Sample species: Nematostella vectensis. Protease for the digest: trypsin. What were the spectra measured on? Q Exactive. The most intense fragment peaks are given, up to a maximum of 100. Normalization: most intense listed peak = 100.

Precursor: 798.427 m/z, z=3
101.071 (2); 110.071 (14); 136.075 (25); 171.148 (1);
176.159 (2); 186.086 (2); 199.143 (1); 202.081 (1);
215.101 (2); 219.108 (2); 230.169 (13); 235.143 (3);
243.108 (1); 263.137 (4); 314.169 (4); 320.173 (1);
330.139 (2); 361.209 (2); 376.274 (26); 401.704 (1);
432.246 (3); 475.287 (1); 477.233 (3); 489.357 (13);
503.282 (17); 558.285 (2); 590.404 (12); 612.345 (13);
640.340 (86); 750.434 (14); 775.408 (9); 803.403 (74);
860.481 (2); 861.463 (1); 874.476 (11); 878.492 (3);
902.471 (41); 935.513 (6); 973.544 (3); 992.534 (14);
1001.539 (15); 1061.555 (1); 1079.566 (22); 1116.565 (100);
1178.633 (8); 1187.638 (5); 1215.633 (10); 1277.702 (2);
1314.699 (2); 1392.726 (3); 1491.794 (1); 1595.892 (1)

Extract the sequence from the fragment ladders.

From precursor m/z 798.427 and charge 3+, the neutral mass comes to 2392.259 Da.

y ions in order from the C-terminus, measured from water plus a proton (19.018):
y1 376.274: +357.256 = K(+229.16)
y2 489.357: +113.083 = L/I
y3 590.404: +101.047 = T
y4 750.434: +160.030 = C(+57.02)
y5 878.492: +128.058 = Q
y6 935.513: +57.021 = G
y7 992.534: +57.021 = G
y8 1079.566: +87.032 = S
y9 1178.633: +99.067 = V
y10 1277.702: +99.069 = V
y11 1392.726: +115.024 = D
y12 1491.794: +99.068 = V
What is left from the last y ion to MH+: 901.47 = a gap of unknown composition

b series (read from the N-terminus; start 1.007, a proton):
b1 361.209: +360.202 = M with the terminal +229.16
b2 432.246: +71.037 = A
b3 503.282: +71.036 = A
b4 640.340: +137.058 = H
b5 803.403: +163.063 = Y
b6 902.471: +99.068 = V
b7 1001.539: +99.068 = V
b8 1116.565: +115.026 = D
b9 1215.633: +99.068 = V
b10 1314.699: +99.066 = V

The peptide comes out as (tmt)-MAAHYVVDVVSGGQC(cam)TLK(tmt), calculated mass 2392.265 Da. The mass differences alone cannot distinguish L from I.

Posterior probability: 0.99
Ion assignments: Imm-Q = 101.07, Imm-H = 110.07, Imm-Y = 136.08, internal VV-CO = 171.15, internal GQ = 186.09, internal VV = 199.14, internal SGG = 202.08, internal VD = 215.10, intact tag = 230.17, internal YV-CO = 235.14, internal GGQ = 243.11, internal YV = 263.14, internal VVD = 314.17, internal SGGQ = 330.14, b1 = 361.21, y1 = 376.27, b2 = 432.25, a3 = 475.29, internal YVVD = 477.23, y2 = 489.36, b3 = 503.28, y3 = 590.40, a4 = 612.35, b4 = 640.34, y4 = 750.43, a5 = 775.41, b5 = 803.40, y5-H2O = 860.48, y5-NH3 = 861.46, a6 = 874.48, y5 = 878.49, b6 = 902.47, y6 = 935.51, a7 = 973.54, y7 = 992.53, b7 = 1001.54, y8-H2O = 1061.56, y8 = 1079.57, b8 = 1116.57, y9 = 1178.63, a9 = 1187.64, b9 = 1215.63, y10 = 1277.70, b10 = 1314.70, y11 = 1392.73, y12 = 1491.79